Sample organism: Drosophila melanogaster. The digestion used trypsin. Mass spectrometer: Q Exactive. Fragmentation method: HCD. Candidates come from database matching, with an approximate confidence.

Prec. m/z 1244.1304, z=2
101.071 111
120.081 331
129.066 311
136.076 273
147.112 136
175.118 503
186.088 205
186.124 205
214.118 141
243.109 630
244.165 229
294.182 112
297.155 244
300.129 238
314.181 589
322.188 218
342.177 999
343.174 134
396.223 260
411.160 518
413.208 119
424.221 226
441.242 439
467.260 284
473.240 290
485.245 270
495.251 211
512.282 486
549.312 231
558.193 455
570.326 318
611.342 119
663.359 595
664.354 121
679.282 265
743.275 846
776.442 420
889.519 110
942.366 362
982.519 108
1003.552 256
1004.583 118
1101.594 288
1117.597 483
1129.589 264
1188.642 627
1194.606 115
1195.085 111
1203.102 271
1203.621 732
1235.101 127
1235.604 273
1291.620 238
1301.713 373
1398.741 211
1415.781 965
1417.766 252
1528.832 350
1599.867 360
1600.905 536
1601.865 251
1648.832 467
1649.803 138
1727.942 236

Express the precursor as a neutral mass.
Neutral mass = 2 × (m/z − 1.00728) = 2486.246 Da.

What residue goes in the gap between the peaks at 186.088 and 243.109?
Spacing 57.021 -> glycine (G), residue mass 57.021.

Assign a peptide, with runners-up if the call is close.
QGGGQM[Oxidation]NAQAINLANNLLNNLFR
Confidence: 99%

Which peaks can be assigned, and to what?
175.118: y1; 322.188: y2; 549.312: y4; 663.359: y5; 776.442: y6; 889.519: y7; 1003.552: y8; 1117.597: y9; 1188.642: y10; 1301.713: y11; 1415.781: y12; 1528.832: y13; 1599.867: y14; 1727.942: y15; 186.088: b2; 243.109: b3; 300.129: b4; 1398.741: y12-NH3; 411.160: b5-NH3; 558.193: b6-NH3; 743.275: b8-NH3; 942.366: b10-NH3; 101.071: a1; 1235.101: prec-H2O++; 1235.604: prec-NH3++; 342.177: NNL internal; 120.081: imm(F)

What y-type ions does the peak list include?
y1, y2, y4, y5, y6, y7, y8, y9, y10, y11, y12, y13, y14 and y15.

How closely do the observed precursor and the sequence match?
A theoretical m/z of 1244.1297 puts the error at +0.6 ppm.